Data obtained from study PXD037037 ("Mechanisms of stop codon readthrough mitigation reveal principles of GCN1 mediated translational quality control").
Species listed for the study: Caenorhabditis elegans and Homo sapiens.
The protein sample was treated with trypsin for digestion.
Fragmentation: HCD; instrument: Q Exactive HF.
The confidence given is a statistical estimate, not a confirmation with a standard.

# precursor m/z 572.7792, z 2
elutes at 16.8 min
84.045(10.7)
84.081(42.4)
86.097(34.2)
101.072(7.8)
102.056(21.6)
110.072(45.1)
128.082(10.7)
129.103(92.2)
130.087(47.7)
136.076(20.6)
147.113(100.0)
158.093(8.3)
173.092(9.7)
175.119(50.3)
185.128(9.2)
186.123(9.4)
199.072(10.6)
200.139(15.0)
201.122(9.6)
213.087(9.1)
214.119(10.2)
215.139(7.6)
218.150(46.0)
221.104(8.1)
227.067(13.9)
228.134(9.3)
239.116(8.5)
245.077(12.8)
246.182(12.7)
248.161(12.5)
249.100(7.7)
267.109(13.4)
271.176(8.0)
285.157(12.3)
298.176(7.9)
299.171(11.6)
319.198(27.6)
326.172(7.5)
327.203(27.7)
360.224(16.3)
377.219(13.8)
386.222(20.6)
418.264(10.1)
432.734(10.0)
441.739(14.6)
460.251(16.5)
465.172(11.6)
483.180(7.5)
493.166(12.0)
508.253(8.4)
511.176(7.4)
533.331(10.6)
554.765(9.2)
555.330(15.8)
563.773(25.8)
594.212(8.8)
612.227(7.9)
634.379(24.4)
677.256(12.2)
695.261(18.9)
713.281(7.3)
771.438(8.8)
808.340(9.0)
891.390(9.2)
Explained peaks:
84.045: immonium E-H2O
84.081: immonium K-NH3
86.097: immonium L/I
102.056: a1
110.072: immonium H
129.103: y1-H2O
130.087: y1-NH3
147.113: y1
173.092: int(TA)
200.139: y2-H2O
201.122: y2-NH3
215.139: int(TI)
218.150: y2
221.104: int(HT-H2O)
227.067: b2-H2O
239.116: int(HT)
245.077: b2
249.100: int(EH-H2O)
267.109: int(EH)
319.198: y3
377.219: y7-H2O²⁺
386.222: y7²⁺
441.739: y8-H2O²⁺
493.166: b4-H2O
508.253: y9²⁺
511.176: b4
533.331: y5
563.773: parent-H2O²⁺
594.212: b5-H2O
612.227: b5
634.379: y6
695.261: b6-H2O
713.281: b6
771.438: y7
Ranked matches: {"EDEHTTITAK": "near certain, 99%"}
Theoretical neutral mass: 1143.5408 Da | Explained intensity: 67% | Bonds covered: 9 of 9 | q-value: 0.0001 | Source protein: Nicotinic receptor-associated protein 4 (nra-4, H2KYE0) | Protein positions: 347-356